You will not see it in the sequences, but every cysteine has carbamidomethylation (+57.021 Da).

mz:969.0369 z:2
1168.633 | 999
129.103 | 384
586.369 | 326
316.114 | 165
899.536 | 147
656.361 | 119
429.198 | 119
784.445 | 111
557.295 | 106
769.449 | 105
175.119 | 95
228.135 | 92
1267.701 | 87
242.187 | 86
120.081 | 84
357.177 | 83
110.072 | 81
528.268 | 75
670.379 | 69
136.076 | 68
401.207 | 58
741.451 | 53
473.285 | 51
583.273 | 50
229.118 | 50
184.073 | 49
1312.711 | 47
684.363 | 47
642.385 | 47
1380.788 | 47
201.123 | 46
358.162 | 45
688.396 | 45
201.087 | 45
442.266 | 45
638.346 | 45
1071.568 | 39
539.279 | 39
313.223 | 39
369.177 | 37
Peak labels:
- 175.119: y(1) +R
- 473.285: y(5)
- 586.369: y(6) +I
- 899.536: y(9) +VVD
- 1168.633: y(12) +PGD
- 1267.701: y(13) +V
- 1380.788: y(14) +L
- 242.187: b(2) +IK
- 313.223: b(3) +A
- 442.266: b(4) +E
- 557.295: b(5) +D
- 670.379: b(6) +L
- 769.449: b(7) +V
- 684.363: y(7)-NH3
- 539.279: b(5)-H2O
- 642.385: a(6)
- 741.451: a(7)
- 201.087: int. AE
- 201.123: int. DL-CO
- 228.135: int. AVG
- 229.118: int. DL
- 316.114: int. AED
- 358.162: int. EDL
- 369.177: int. VPGD
- 429.198: int. AEDL
- 583.273: int. PGDVVD
Possible sequences: {"IKAEDLVPGDVVDIAVGAR": "near certain, 99%"}
Elemental formula: C85H145N23O28
Theoretical neutral mass: 1936.0629 Da
Precursor mass error: -1.9 ppm
Share of listed intensity explained: 70%
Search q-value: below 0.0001
Residues the ladder does not order: I1-K2, P8-D10, V11-D13, A15-A18

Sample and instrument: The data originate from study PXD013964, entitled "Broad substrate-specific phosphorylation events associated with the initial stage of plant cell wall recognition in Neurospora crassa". The analysed material came from Neurospora crassa. Proteolysis: trypsin. MS instrument: Q Exactive.